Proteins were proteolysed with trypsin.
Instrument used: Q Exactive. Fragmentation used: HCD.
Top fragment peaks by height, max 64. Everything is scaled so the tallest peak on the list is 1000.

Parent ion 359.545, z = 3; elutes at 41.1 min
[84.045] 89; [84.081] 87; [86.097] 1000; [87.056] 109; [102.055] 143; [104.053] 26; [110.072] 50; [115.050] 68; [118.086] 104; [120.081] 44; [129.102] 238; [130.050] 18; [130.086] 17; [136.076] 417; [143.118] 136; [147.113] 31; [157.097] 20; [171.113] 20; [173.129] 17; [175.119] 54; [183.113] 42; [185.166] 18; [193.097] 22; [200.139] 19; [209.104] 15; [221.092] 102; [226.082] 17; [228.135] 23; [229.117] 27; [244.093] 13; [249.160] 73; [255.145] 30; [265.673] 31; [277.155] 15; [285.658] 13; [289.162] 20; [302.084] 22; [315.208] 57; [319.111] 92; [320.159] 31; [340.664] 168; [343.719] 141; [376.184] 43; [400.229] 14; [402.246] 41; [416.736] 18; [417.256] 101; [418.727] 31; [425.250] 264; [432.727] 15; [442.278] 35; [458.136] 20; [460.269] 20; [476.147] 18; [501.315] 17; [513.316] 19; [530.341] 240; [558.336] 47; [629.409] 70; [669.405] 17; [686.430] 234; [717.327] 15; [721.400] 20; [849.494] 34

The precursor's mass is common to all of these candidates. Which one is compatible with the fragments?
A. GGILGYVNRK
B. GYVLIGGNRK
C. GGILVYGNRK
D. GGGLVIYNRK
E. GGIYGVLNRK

The peptide is GGIYGVLNRK (E).

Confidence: very strong, 99%
Fragment matches: y(1) at 147.113; y(3) at 417.256; y(4) at 530.341; y(4)++ at 265.673; y(5) at 629.409; y(5)++ at 315.208; y(6) at 686.430; y(6)++ at 343.719; y(7) at 849.494; y(7)++ at 425.250; b(2) at 115.050; b(3) at 228.135; y(1)-H2O at 129.102; y(1)-NH3 at 130.086; y(3)-NH3 at 400.229; y(4)-NH3 at 513.316; y(6)-NH3 at 669.405; y(7)-NH3++ at 416.736; a(2) at 87.056; a(3) at 200.139; internal GI-CO at 143.118; internal GV at 157.097; internal GI at 171.113; internal YG-CO at 193.097; internal YG at 221.092; internal IY-CO at 249.160; internal IY at 277.155; internal YGV at 320.159; imm(K-NH3) at 84.081; imm(L/I) at 86.097; imm(Y) at 136.076